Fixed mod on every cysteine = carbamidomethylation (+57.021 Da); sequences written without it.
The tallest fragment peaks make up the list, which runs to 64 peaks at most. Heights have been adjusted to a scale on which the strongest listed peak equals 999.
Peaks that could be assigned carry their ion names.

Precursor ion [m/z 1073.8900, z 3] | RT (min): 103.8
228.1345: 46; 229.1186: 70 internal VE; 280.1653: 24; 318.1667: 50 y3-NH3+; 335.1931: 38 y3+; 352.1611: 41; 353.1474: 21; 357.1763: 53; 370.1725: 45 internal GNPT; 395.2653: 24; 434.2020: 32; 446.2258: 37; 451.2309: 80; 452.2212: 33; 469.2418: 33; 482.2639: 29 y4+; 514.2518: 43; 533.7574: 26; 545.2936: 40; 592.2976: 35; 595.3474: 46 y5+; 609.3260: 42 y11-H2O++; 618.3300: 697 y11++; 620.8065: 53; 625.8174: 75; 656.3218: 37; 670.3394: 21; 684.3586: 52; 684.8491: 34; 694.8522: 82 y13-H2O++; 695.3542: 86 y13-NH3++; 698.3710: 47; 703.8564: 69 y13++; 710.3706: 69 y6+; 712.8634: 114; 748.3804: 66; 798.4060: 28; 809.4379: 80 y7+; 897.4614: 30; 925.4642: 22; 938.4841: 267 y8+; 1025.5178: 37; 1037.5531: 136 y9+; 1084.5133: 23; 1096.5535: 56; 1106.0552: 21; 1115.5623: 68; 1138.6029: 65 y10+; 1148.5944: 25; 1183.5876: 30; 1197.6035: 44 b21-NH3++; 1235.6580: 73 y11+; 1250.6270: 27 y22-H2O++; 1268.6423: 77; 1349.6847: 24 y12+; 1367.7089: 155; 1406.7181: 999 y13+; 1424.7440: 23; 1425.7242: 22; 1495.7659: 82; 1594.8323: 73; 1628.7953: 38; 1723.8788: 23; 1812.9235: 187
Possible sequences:
#1 M(+15.99)SILKIHAREIFDSRGNPTVEVDLFTSK (fairly high, 90%)
Modified residues: oxidation on M1; Formula: C142H231N39O44S; Precursor mass error: -8.6 ppm; Intensity explained: 59%; Protein match: Alpha-enolase (ENO1, P06733); Protein positions: 1-28; Taxon: Homo sapiens; Neutral mass: 3218.648 Da

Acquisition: Sample species: Homo sapiens. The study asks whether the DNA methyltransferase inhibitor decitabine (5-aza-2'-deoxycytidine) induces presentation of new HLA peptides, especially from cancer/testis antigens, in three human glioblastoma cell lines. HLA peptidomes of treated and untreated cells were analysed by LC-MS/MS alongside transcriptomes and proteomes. The sample: material: glioblastoma cell line cells. Fragmentation mode: HCD.